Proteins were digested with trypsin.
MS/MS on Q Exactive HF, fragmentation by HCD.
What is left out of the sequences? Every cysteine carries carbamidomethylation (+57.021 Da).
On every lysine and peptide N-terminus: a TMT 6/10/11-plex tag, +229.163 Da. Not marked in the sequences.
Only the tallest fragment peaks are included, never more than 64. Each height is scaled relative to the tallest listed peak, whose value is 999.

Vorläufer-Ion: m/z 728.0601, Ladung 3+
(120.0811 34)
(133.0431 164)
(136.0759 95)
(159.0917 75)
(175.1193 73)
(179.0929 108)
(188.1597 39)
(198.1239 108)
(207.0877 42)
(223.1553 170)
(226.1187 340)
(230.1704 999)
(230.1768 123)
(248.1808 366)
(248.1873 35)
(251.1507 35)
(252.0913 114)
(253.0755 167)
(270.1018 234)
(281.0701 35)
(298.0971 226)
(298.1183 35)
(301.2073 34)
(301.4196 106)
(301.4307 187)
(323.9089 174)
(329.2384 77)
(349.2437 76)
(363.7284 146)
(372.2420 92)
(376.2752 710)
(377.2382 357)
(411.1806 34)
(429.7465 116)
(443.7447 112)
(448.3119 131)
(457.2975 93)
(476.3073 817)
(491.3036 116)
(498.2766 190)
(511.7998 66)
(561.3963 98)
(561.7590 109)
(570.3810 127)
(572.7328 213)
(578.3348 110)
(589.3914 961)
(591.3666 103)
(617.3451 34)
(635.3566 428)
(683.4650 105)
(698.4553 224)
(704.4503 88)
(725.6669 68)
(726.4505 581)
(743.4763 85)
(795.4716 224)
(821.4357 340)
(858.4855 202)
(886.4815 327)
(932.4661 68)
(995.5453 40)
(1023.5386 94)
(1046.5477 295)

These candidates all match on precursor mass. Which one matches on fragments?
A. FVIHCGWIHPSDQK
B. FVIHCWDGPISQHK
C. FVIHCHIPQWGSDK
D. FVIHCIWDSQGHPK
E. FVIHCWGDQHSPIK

(C)

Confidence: very high
Peak identities: 230.1704 = whole tag | 589.3914 = b3 | 476.3073 = b2 | 376.2752 = y1 | 726.4505 = b4 | 635.3566 = y4 | 377.2382 = b1 | 821.4357 = y5 | 226.1187 = int(PQ) | 886.4815 = b5 | 1046.5477 = y7 | 270.1018 = int(HC-CO) | 298.0971 = int(HC) | 698.4553 = a4 | 858.4855 = a5 | 223.1553 = int(IH-CO) | 133.0431 = immonium C(cam) | 363.7284 = b4^2+ | 448.3119 = a2 | 491.3036 = y2 | 443.7447 = b5^2+ | 578.3348 = y3 | 198.1239 = int(PQ-CO) | 561.3963 = a3 | 1023.5386 = b6 | 349.2437 = a1 | 159.0917 = immonium W | 932.4661 = y6-NH3 | 995.5453 = a6 | 251.1507 = int(IH) | 617.3451 = b8^2+ | 411.1806 = int(IHC) | 120.0811 = immonium F